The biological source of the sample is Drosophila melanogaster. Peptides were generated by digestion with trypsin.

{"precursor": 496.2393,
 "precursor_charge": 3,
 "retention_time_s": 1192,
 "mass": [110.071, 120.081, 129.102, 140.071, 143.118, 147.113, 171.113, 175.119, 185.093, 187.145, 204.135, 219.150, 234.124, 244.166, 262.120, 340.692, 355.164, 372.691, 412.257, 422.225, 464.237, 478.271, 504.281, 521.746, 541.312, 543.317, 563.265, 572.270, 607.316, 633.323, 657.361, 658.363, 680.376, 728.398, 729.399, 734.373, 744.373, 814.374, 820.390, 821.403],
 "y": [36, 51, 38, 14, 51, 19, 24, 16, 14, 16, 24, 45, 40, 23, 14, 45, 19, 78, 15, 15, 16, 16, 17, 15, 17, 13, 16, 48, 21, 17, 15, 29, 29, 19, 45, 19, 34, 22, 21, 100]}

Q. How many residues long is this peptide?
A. Residues: 13.

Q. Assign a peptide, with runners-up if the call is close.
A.
1. ETITDLDKDHDGK [0.99]

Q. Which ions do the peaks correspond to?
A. y1 +K = 147.113 | y2 +G = 204.135 | y7 = 814.374 | y8++ +L = 464.237 | y9++ +D = 521.746 | y10++ +T = 572.270 | y1-H2O = 129.102 | y10-H2O++ = 563.265 | H immonium = 110.071

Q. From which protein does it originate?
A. Reticulocalbin-3 (scf, Q9W0H8), residues 208 to 220.

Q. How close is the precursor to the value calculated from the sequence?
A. theoretical_mz=496.2388; error=+0.9 ppm.